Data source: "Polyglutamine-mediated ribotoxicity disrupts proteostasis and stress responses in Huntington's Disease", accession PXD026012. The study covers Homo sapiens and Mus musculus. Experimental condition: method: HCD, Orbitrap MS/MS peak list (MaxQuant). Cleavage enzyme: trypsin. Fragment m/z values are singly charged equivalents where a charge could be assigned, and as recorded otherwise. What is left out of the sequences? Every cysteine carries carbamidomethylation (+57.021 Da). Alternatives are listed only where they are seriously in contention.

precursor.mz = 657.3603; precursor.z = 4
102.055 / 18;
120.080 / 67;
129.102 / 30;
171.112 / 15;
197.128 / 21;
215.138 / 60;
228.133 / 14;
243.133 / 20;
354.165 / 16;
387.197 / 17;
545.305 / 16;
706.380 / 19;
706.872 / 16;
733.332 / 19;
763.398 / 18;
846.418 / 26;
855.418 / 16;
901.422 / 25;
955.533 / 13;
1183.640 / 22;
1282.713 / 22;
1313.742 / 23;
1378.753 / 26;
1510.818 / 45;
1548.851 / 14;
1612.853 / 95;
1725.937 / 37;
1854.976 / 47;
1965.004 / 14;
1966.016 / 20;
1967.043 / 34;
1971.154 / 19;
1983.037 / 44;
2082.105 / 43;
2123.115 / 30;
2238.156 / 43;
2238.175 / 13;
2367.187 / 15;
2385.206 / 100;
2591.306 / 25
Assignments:
1378.75 → y12
1612.85 → y14
1725.94 → y15
1854.98 → y16
1983.04 → y17
2082.11 → y18
171.11 → b2
545.31 → b6
2238.18 → b21
129.10 → y1-H2O
1548.85 → y14-CH4SO
1966.02 → y17-NH3
228.13 → int(AGV)
102.06 → E immonium
120.08 → F immonium
Peptide candidates:
#1 LGFAGVVQEISFGTTKDKM[+15.9949]LVIEK (90%)
Modified residues: oxidation on M19
Calculated mass: 2625.4088 Da
Error: +1.3 ppm
Share of listed intensity explained: 42%
Protein match: T-complex protein 1 subunit epsilon (Cct5, P80316)
Protein positions: 353-376
Protein's organism: Mus musculus
Measured neutral mass: 2625.412 Da